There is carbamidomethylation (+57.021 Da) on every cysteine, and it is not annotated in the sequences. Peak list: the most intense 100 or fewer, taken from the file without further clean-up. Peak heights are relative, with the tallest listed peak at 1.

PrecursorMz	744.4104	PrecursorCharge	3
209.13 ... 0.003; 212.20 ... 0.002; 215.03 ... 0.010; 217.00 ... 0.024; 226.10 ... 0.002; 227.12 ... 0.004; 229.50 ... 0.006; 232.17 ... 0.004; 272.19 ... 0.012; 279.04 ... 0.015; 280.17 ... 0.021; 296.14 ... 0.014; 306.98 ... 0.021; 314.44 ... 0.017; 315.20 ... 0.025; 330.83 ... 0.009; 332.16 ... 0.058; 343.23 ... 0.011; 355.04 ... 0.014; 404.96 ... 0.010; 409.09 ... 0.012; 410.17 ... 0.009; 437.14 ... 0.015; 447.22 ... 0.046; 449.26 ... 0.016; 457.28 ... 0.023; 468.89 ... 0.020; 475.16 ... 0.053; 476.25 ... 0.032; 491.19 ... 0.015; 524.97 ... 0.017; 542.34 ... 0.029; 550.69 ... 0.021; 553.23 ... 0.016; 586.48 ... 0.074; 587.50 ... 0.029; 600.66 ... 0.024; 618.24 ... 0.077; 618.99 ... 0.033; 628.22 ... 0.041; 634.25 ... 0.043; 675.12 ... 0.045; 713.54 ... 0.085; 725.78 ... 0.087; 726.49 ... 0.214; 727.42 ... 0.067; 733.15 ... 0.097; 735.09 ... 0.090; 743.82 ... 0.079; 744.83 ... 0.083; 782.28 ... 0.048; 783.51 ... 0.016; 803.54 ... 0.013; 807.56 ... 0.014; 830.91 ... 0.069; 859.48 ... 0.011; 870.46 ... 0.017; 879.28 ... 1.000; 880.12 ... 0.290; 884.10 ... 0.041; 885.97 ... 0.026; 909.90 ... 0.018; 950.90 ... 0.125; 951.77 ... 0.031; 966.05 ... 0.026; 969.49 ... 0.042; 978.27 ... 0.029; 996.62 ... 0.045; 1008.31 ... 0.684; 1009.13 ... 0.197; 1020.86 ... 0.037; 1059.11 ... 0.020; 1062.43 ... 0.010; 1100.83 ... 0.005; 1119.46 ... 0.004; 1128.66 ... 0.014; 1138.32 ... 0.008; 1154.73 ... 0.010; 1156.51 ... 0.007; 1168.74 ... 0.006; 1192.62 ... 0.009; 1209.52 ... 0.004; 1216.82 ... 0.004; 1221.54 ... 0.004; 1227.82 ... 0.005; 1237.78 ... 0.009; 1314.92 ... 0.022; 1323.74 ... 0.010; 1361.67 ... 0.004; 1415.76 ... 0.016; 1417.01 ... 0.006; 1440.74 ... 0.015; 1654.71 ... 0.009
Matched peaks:
| m/z | ion |
|---|---|
| 713.54 | y6 |
| 675.12 | y12++ |
| 725.78 | y13++ +T |
| 830.91 | y15++ +PL |
| 879.28 | y16++ +P |
| 586.48 | y16+++ |
| 950.90 | y17++ +E(me) |
| 634.25 | y17+++ |
| 1008.31 | y18++ +D |
| 217.00 | b2 +SE |
| 332.16 | b3 +D |
| 475.16 | b4 +E(me) |
| 996.62 | b9 |
| 447.22 | a4 |
Proposed peptide: SEDE(me)PPLTLPKPSLIPQEVK, probability 0.90
PTMs: methylation on E4; Calculated mass: 2230.2097 Da; Explained intensity: 51%; Taxon: Homo sapiens; Neutral mass: 2230.209 Da

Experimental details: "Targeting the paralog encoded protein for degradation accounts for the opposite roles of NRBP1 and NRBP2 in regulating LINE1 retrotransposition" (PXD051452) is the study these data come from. Sample organism: Homo sapiens. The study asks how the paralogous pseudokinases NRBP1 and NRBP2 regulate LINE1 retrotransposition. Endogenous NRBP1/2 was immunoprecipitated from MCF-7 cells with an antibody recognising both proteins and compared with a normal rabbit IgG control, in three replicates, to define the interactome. Recorded for this sample: strain: MCF-7; material: cells; extract: immunoprecipitate, in-gel trypsin digest. Enzymatic digestion was performed using trypsin. The fragment scans are low resolution (about ±0.5 m/z).